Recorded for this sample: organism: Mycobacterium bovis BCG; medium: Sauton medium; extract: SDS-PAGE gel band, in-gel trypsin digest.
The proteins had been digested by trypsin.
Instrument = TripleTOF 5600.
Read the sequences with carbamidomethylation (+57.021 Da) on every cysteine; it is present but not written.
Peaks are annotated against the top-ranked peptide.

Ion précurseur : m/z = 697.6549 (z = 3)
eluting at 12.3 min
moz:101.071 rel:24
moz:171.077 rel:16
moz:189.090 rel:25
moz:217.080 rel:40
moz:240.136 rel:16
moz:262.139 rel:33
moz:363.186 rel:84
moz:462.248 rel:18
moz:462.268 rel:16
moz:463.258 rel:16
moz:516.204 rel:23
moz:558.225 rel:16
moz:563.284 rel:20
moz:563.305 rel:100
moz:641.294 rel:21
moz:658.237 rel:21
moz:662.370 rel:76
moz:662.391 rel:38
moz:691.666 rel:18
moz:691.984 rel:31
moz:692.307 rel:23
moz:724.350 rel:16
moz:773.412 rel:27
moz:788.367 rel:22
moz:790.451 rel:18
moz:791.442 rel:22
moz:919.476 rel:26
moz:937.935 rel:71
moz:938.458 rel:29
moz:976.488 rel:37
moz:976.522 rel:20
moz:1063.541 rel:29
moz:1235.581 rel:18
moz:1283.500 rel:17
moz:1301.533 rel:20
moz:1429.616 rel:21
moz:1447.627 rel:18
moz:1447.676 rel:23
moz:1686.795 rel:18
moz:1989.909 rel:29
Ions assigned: 262.139 y2 +DK | 363.186 y3 +T | 462.248 y4 +V | 563.305 y5 +T | 662.370 y6 +V | 790.451 y7 +Q | 919.476 y8 +E | 976.488 y9 +G | 1063.541 y10 +S | 1235.581 y12 +GN[Deamidated] | 1447.676 y14 +PD | 724.350 y14 2+ | 788.367 y15 2+ +K | 937.935 y18 2+ +GNQ | 1989.909 y19 +D | 217.080 b2 +TD | 516.204 b5 +GNQ | 558.225 b11 2+ | 1301.533 b13 +GE | 1429.616 b14 +Q | 773.412 y7-NH3 | 1686.795 y16-NH3 | 1283.500 b13-H2O | 189.090 a2 | 691.666 p-H2O 3+ | 691.984 p-NH3 3+ | 101.071 Q immonium | 692.307 p-NH3 3+ iso1
Proposed peptide: TDGNQKPDGN[Deamidated]SGEQVTVTDK - very likely, 90%
PTMs: deamidation on N10; Formula: C83H135N25O38; Calculated monoisotopic mass: 2089.9400 Da; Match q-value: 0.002; Neutral mass: 2089.943 Da